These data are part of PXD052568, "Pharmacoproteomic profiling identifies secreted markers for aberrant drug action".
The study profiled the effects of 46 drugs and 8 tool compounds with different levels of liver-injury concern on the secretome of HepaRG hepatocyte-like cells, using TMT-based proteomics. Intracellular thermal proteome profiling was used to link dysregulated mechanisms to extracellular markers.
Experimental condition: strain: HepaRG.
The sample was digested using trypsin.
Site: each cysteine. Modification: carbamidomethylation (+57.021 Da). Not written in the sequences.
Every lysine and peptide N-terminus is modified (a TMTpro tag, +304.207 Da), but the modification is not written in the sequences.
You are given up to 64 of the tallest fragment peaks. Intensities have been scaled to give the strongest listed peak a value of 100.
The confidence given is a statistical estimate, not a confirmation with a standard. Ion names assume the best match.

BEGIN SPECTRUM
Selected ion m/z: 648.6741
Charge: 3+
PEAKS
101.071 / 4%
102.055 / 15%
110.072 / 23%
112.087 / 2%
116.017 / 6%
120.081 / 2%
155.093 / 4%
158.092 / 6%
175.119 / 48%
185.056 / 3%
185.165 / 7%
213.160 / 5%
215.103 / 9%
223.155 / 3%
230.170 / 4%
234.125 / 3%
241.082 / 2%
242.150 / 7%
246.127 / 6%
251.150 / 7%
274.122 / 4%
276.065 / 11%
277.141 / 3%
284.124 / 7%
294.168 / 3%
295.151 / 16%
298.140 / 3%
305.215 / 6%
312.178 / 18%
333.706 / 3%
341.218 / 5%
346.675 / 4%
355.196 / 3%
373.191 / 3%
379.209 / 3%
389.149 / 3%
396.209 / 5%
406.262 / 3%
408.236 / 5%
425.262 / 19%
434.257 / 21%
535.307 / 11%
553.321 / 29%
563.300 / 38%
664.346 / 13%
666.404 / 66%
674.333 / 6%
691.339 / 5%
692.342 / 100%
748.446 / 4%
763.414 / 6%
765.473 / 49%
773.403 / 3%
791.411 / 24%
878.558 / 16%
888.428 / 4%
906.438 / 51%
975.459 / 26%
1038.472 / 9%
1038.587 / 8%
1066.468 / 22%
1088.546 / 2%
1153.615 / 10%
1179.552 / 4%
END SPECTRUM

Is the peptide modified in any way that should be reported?
No modification to report.

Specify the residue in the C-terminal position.
Arginine, R.

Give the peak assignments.
175.119 is y1 +R | 312.178 is y2 +H | 425.262 is y3 +L | 553.321 is y4 +Q | 666.404 is y5 +L | 333.706 is y5²⁺ | 765.473 is y6 +V | 878.558 is y7 +L | 1038.587 is y8 +C | 1153.615 is y9 +D | 434.257 is b1 +E | 563.300 is b2 +E | 692.342 is b3 +E | 791.411 is b4 +V | 906.438 is b5 +D | 1066.468 is b6 +C | 1179.552 is b7 +L | 158.092 is y1-NH3 | 294.168 is y2-H2O | 295.151 is y2-NH3 | 408.236 is y3-NH3 | 748.446 is y6-NH3 | 674.333 is b3-H2O | 773.403 is b4-H2O | 888.428 is b5-H2O | 406.262 is a1 | 535.307 is a2 | 664.346 is a3 | 763.414 is a4 | 1038.472 is a6 | 185.165 is int(LV-CO) | 213.160 is int(LV) | 215.103 is int(VD) | 223.155 is int(LH-CO) | 242.150 is int(LQ) | 246.127 is int(CL-CO) | 251.150 is int(LH) | 274.122 is int(CL) | 276.065 is int(DC) | 341.218 is int(VLQ) | 373.191 is int(CLV) | 379.209 is int(QLH) | 389.149 is int(DCL) | 101.071 is Imm-Q | 102.055 is Imm-E | 110.072 is Imm-H | 112.087 is Imm-R-NH3 | 305.215 is intact tag

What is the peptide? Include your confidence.
EEEVDCLVLQLHR
Confidence: very likely
Next best: none found

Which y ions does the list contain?
y1, y2, y3, y4, y5, y6, y7, y8 and y9.